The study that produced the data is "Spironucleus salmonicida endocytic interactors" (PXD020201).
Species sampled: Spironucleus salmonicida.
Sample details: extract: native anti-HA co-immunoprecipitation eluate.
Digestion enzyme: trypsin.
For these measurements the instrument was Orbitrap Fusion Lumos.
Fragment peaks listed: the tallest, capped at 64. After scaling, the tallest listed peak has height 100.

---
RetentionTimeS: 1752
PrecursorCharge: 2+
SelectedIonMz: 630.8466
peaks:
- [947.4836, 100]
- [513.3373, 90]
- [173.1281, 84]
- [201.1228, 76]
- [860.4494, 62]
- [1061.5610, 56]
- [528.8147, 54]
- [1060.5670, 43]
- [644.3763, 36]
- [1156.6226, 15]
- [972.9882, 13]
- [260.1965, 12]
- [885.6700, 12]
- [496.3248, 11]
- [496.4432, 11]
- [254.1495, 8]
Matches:
1) SILSSEMPGVLK - very high, 99%
Precursor error: -0.7 ppm; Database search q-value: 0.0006; Organism: Spironucleus salmonicida; Precursor neutral mass: 1259.679 Da
Fragment ions: 173.13: a2, 201.12: b2, 254.15: int(PGV), 260.20: y2, 513.34: y5, 644.38: y6, 860.45: y8, 947.48: y9, 1060.57: y10, 1061.56: y10 13C, 1156.62: y11-NH3